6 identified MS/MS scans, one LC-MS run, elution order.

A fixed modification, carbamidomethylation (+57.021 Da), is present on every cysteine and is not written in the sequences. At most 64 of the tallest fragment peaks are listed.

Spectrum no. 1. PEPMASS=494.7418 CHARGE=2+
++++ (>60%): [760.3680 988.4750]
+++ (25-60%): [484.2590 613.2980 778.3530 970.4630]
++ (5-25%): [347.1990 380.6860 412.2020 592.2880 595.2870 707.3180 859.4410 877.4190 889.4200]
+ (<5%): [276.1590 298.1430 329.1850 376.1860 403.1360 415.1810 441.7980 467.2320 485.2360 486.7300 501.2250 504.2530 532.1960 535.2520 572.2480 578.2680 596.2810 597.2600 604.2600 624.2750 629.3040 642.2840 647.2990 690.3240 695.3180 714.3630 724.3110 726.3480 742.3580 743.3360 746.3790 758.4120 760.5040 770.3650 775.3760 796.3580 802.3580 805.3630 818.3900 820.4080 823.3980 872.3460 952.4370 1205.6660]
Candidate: EVFEHATR
Probability: 99%
Calculated mass: 987.4774 Da; From protein: GTP-binding protein rhoA (PDIGIT_LOCUS11778, A0A9W4XXX3); Stretches of unproven order: A6-R8
Peaks accounted for: y5-H2O^2 = 298.1430 | y3-H2O = 329.1850 | y3 = 347.1990 | b3 = 376.1860 | y6^2 = 380.6860 | y4-NH3 = 467.2320 | y4 = 484.2590 | y5-H2O = 595.2870 | y5-NH3 = 596.2810 | y5 = 613.2980 | b5-H2O = 624.2750 | b5 = 642.2840 | b6-H2O = 695.3180 | y6-H2O = 742.3580 | y6-NH3 = 743.3360 | y6 = 760.3680 | b7-H2O = 796.3580 | y7 = 859.4410 | precursor = 988.4750

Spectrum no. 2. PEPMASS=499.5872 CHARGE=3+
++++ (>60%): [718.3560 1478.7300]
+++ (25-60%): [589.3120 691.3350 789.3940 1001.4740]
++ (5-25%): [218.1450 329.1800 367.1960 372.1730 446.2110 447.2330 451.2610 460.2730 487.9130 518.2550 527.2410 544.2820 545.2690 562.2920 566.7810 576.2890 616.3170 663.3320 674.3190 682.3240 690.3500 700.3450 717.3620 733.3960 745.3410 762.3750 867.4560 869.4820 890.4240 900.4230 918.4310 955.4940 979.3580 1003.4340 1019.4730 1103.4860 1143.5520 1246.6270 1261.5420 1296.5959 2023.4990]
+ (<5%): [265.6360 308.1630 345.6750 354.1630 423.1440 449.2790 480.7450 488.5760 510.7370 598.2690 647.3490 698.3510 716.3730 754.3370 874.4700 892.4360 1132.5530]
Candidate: QPKPQEAEELEAK
Probability: 99%
Calculated mass: 1495.7518 Da; From protein: Lon protease homolog, mitochondrial (PIM1, A0A9W4UK69); Stretches of unproven order: Q1-K3, L10-E11, A12-K13
Peaks accounted for: y2 = 218.1450 | y3-H2O = 329.1800 | b6-H2O^2 = 345.6750 | int EEL-H2O = 354.1630 | int EEL = 372.1730 | b8-NH3^2 = 446.2110 | b4 = 451.2610 | y4 = 460.2730 | b9-NH3^2 = 510.7370 | b5-NH3 = 562.2920 | b10-H2O^2 = 566.7810 | y5 = 589.3120 | b6-H2O = 690.3500 | b6-NH3 = 691.3350 | y6-H2O = 700.3450 | y6 = 718.3560 | b7-NH3 = 762.3750 | y7 = 789.3940 | b8-H2O = 890.4240 | y8-H2O = 900.4230 | y8 = 918.4310 | b9-H2O = 1019.4730 | b10-H2O = 1132.5530 | y10 = 1143.5520

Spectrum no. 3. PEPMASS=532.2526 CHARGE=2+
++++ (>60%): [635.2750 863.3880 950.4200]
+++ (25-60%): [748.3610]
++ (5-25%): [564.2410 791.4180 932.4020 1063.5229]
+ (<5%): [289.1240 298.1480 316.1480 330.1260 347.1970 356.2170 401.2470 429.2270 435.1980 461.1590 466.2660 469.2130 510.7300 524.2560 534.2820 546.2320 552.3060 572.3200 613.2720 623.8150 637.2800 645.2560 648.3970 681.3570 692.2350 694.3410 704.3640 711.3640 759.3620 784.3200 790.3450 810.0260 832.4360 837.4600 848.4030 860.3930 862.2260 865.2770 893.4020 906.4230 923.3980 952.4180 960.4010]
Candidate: ISDIAEEMR
Probability: 99%
Calculated mass: 1062.5016 Da; From protein: protein kinase C (PDIGIT_LOCUS698, A0A9W4U1V7); Stretches of unproven order: E7-R9
Peaks accounted for: b3 = 316.1480 | int AEE = 330.1260 | b4 = 429.2270 | y3 = 435.1980 | y4-H2O = 546.2320 | y4 = 564.2410 | y5 = 635.2750 | y6 = 748.3610 | y7 = 863.3880 | y8-H2O = 932.4020 | y8 = 950.4200

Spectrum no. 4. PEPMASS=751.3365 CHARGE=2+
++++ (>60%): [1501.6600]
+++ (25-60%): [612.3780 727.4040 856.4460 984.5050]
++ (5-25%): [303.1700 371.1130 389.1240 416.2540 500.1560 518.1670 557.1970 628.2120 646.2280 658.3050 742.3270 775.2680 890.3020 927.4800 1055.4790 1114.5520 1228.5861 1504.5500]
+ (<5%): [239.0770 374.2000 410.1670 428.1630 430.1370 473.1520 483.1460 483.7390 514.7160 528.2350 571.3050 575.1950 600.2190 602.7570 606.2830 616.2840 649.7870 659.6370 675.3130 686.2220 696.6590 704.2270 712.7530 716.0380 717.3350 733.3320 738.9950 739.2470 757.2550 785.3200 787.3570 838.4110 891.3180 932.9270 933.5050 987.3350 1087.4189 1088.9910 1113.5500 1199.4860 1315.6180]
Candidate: DASDEGAEDPVLQR
Probability: 99%
Calculated mass: 1500.6692 Da; From protein: choline-phosphate cytidylyltransferase (PDIGIT_LOCUS11350, A0A9W4XNP4); Stretches of unproven order: D1-A2, Q13-R14
Peaks accounted for: y2 = 303.1700 | b4-H2O = 371.1130 | b4 = 389.1240 | y3 = 416.2540 | b5-H2O = 500.1560 | b5 = 518.1670 | b6 = 575.1950 | y11-NH3^2 = 606.2830 | y5 = 612.3780 | b7-H2O = 628.2120 | b7 = 646.2280 | y12-NH3^2 = 649.7870 | y12^2 = 658.3050 | y6 = 727.4040 | precursor-H2O^2 = 742.3270 | b8-H2O = 757.2550 | b8 = 775.2680 | y7 = 856.4460 | b9 = 890.3020 | y8 = 927.4800 | y9 = 984.5050 | b10 = 987.3350 | y10 = 1113.5500 | b12 = 1199.4860 | y11 = 1228.5861 | y12 = 1315.6180 | precursor = 1501.6600

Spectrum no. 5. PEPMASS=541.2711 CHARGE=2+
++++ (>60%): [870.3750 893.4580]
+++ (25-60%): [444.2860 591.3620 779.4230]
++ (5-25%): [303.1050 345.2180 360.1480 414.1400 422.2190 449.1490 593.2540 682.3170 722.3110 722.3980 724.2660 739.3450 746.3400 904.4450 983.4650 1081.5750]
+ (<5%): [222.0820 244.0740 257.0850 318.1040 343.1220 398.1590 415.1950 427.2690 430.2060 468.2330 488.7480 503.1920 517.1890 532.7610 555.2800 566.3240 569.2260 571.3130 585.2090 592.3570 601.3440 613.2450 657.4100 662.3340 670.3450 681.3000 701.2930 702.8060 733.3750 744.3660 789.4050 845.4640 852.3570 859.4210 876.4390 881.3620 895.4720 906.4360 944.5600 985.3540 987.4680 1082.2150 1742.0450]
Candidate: STNGMFVLGR
Probability: 99%
Calculated mass: 1080.5386 Da; From protein: Peptidase A1 domain-containing protein (PDIGIT_LOCUS2820, A0A9W4U7X2); Stretches of unproven order: S1-T2, L8-R10
Peaks accounted for: b4-NH3 = 343.1220 | y3 = 345.2180 | b4 = 360.1480 | y4-NH3 = 427.2690 | y4 = 444.2860 | y9-H2O^2 = 488.7480 | precursor-NH3^2 = 532.7610 | y5 = 591.3620 | y6 = 722.3980 | y7 = 779.4230 | y8-NH3 = 876.4390 | y8 = 893.4580

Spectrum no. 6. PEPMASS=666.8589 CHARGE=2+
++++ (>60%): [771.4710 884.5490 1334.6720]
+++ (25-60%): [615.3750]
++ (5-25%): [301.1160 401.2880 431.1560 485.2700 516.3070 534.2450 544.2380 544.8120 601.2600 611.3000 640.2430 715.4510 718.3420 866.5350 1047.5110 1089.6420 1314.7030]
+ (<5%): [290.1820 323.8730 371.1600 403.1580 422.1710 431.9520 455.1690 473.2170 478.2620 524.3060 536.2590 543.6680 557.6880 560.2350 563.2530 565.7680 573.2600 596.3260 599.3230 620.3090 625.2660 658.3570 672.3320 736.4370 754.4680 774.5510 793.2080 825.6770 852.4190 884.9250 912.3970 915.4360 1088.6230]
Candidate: EDGFLGVVDLIR
Probability: 90%
Calculated mass: 1331.7085 Da; From protein: Elongation factor G, mitochondrial (MEF1, A0A9W4UIY5); Stretches of unproven order: E1-D2, G3-F4, G6-V7, L10-R12
Peaks accounted for: y3 = 401.2880 | b4-H2O = 431.1560 | y4 = 516.3070 | b5-H2O = 544.2380 | b6-H2O = 601.2600 | y5 = 615.3750 | precursor-NH3^2 = 658.3570 | b7 = 718.3420 | y7 = 771.4710 | y8-H2O = 866.5350 | y8 = 884.5490 | y10 = 1088.6230

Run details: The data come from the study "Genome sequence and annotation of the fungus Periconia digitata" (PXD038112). In terms of species, the sample is from Periconia digitata. Recorded for this sample: strain: Y3 (CNCM I-4278); material: mycelium. The peptides come from proteins digested with trypsin. Mass spectrometer: timsTOF Pro.